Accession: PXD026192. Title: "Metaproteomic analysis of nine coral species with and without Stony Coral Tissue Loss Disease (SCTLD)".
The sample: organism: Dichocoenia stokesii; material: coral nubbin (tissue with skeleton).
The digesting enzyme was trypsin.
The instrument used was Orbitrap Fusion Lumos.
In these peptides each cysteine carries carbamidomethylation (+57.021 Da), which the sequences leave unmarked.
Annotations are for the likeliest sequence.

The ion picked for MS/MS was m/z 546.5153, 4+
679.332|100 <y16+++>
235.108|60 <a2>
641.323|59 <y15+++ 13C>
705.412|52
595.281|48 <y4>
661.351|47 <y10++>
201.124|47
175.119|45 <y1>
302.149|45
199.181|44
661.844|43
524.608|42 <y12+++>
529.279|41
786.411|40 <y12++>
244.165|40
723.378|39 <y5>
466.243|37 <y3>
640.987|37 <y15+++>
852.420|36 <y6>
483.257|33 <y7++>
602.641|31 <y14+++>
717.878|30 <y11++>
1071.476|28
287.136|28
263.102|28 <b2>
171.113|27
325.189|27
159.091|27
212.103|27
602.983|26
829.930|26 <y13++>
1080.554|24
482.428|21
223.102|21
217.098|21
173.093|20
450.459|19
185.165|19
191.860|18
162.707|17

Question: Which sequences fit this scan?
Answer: FDDFSHLLQDLEKEYQR 99%

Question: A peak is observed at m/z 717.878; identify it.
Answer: The signal at m/z 717.878 is annotated y11++: the last 11 residues (LLQDLEKEYQR), charge 2+.